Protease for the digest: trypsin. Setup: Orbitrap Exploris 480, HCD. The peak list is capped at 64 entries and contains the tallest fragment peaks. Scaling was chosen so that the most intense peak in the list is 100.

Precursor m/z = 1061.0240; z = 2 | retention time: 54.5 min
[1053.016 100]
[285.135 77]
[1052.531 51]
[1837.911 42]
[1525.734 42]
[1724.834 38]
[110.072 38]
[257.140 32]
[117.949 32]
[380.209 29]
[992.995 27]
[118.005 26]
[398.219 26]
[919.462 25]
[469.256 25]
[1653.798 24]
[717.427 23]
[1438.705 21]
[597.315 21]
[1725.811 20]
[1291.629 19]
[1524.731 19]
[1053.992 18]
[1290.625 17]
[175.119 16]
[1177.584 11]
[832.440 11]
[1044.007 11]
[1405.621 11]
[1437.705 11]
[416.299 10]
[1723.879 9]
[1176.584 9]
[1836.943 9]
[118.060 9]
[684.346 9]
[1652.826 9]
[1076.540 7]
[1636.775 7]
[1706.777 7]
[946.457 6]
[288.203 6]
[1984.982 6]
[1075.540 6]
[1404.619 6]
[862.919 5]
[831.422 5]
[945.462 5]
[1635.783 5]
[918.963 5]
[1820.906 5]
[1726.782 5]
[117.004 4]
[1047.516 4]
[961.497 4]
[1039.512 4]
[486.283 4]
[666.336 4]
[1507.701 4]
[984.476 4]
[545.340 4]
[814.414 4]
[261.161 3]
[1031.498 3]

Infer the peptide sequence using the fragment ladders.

Precursor record: m/z 1061.0240 | charge 2+ | neutral mass 2120.033 Da.

y ladder as read from the C-terminus, with water plus a proton (19.018) as the base:
y1 175.119: +156.101 = R
y2 288.203: +113.084 = L/I
y3 416.299: +128.096 = K
y4 545.340: +129.041 = E
y6 717.427: +172.087 = a gap that could be A + T
y8 961.497: +244.070 = a gap that could be D + E, or M(+15.99) + P
y9 1075.540: +114.043 = N
y10 1176.584: +101.044 = T
y11 1290.625: +114.041 = N
y12 1437.705: +147.080 = F
y13 1524.731: +87.026 = S
What is left from the last y ion to MH+: 596.31 = a stretch of undetermined residues

Series: b; read from: N-terminus; start: a proton (1.007):
b2 285.135: +284.128 = a gap that could be F + H
b3 398.219: +113.084 = L/I
b4 469.256: +71.037 = A
b5 597.315: +128.059 = Q
b6 684.346: +87.031 = S
b7 831.422: +147.076 = F
b8 945.462: +114.040 = N
b(n) 1404.619: +459.157 = a stretch of undetermined residues

Result: [gap 284.128]LAQSFNTN[gap 244.070][gap 172.087]EKLR, incomplete where a mass is shown. L is written for L/I.

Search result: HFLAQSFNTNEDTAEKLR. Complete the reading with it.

284.128 = HF (calculated 284.127)
244.070 = ED (calculated 244.070)
172.087 = TA (calculated 172.085)
Its calculated mass is 2120.029 Da, and the precursor gives 2120.033.

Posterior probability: 99%
Fragment matches: b2 285.135, Imm-H 110.072, a2 257.140, b3-H2O 380.209, b3 398.219, b4 469.256, y6 717.427, b5 597.315, y11 M+1 1291.629, y13 1524.731, y11 1290.625, y1 175.119, y10 M+1 1177.584, y12 1437.705, y3 416.299, y10 1176.584, b6 684.346, y9 M+1 1076.540, y2 288.203, y9 1075.540, b12 1404.619, b7 831.422, b8 945.462, y16++ 918.963, y8 961.497, b6-H2O 666.336, y13-NH3 1507.701, y4 545.340, internal FL 261.161